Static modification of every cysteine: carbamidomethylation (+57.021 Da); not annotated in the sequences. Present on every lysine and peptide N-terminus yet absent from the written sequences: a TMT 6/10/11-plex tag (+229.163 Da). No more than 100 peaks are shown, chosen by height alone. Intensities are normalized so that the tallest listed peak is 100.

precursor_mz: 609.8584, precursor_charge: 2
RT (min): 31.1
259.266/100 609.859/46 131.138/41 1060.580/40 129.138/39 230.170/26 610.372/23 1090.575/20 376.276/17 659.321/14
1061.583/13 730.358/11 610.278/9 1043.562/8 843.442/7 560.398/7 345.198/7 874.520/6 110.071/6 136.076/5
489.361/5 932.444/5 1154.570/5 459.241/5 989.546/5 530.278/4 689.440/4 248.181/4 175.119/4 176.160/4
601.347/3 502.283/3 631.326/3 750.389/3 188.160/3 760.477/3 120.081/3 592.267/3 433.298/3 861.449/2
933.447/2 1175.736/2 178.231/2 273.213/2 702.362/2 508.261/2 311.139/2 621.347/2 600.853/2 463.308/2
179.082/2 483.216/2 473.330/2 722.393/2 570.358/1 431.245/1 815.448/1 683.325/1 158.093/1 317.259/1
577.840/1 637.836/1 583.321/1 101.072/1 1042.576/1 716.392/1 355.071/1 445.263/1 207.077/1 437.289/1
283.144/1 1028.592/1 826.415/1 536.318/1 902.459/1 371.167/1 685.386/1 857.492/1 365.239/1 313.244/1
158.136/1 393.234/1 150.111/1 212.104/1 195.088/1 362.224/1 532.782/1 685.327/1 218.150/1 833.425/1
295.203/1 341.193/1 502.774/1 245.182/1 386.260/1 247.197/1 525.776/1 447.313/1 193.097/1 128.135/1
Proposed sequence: DNAEALK
Match confidence: secure
Other possibilities: none
Mods: only the fixed ones; Monoisotopic mass: 1217.7021 Da; Bonds covered: 6 of 6; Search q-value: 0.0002; Precursor neutral mass: 1217.702 Da
Ions assigned:
y(1) 376.276
y(2) 489.361
y(3) 560.398
y(4) 689.440
y(5) 760.477
y(6) 874.520
b(1) 345.198
b(2) 459.241
b(3) 530.278
b(4) 659.321
b(5) 730.358
b(6) 843.442
y(6)-NH3 857.492
b(6)-NH3 826.415
a(2) 431.245
a(3) 502.283
a(4) 631.326
a(5) 702.362
a(6) 815.448
precursor-H2O^2 600.853
precursor-NH3^2 601.347
precursor^2 609.859
whole tag 230.170
tag reporter 128.135
tag reporter 129.138
tag reporter 131.138

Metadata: The sample was obtained from Bacillus subtilis PY79. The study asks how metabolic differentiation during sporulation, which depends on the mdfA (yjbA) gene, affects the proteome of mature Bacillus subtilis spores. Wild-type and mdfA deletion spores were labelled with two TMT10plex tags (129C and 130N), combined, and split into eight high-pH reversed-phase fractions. Recorded for this sample: strain: PY79; material: mature spores; extract: high pH reversed-phase peptide fraction; fraction: 2. Cleavage enzyme: trypsin. The data come from Orbitrap Fusion.